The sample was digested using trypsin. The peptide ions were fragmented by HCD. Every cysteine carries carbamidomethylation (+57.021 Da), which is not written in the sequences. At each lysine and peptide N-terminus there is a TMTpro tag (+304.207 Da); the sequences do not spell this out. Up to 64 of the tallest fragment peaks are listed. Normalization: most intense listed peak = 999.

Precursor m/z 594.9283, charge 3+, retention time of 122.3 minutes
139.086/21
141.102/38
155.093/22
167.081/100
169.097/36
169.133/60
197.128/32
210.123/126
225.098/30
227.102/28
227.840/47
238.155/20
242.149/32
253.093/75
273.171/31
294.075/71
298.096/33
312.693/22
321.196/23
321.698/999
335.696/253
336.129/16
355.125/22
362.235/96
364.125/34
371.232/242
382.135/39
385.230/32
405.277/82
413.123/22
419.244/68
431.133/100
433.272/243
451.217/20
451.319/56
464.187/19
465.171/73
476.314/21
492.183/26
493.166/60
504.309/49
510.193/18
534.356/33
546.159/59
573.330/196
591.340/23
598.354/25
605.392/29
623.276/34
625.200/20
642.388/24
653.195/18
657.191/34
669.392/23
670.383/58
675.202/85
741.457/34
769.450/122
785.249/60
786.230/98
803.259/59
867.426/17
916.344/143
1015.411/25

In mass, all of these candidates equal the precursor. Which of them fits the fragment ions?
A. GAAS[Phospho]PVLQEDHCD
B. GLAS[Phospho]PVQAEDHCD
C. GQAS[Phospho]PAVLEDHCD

GAAS[Phospho]PVLQEDHCD, candidate A. The matched b and y ions number 11 for A, 5 for B and 5 for C.

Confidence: 99%
Ions assigned: 294.075: y2 | 431.133: y3 | 546.159: y4 | 675.202: y5 | 803.259: y6 | 916.344: y7 | 1015.411: y8 | 362.235: b1 | 433.272: b2 | 504.309: b3 | 867.426: b6 | 413.123: y3-H2O | 657.191: y5-H2O | 785.249: y6-H2O | 786.230: y6-NH3 | 573.330: b4-H3PO4 | 670.383: b5-H3PO4 | 769.450: b6-H3PO4 | 405.277: a2 | 476.314: a3 | 364.125: internal-S[Phospho]PV | 382.135: internal-EDH | 510.193: internal-QEDH